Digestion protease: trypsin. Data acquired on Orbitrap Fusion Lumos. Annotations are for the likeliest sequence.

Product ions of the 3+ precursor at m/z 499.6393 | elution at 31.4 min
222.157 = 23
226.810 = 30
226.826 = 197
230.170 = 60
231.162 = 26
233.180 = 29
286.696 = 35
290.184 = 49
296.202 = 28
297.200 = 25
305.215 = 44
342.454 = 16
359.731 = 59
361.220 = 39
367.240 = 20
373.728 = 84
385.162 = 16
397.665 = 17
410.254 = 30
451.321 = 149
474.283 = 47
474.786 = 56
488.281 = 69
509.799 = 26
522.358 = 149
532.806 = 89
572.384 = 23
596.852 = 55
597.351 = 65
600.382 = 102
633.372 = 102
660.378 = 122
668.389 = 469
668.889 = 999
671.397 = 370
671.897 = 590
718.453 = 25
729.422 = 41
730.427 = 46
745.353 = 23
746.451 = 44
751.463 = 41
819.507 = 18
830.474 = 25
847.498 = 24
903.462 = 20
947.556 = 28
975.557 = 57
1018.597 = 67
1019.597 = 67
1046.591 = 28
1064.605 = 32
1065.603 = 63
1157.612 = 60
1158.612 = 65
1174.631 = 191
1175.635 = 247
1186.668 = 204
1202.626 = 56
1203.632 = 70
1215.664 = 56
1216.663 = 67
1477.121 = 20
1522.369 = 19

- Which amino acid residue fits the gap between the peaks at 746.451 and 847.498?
  Taking the difference yields 101.047, in agreement with threonine (T), residue mass 101.048.

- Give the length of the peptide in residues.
  The peptide is 8 residues long.

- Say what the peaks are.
  y1 +K[TMTpro] = 451.321, y2 +A = 522.358, y4 +TQ = 751.463, b1^2 +[TMTpro]-R = 231.162, b4 +GVE = 746.451, b4^2 = 373.728, b5 +T = 847.498, b6 +Q = 975.557, b6^2 = 488.281, b7 +A = 1046.591, y7-18 = 1018.597, y7-18^2 = 509.799, b3-17 = 600.382, b4-17 = 729.422, b5-17 = 830.474, a4 = 718.453, a5 = 819.507, a6 = 947.556, cleaved tag = 305.215, y7-18 isotope = 1019.597

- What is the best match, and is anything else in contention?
  [TMTpro]-RGVETQAK[TMTpro]
Estimated confidence: 98%
Close rivals: none close

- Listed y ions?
  y1, y2 and y4.

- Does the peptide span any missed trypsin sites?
  1 found, after R1.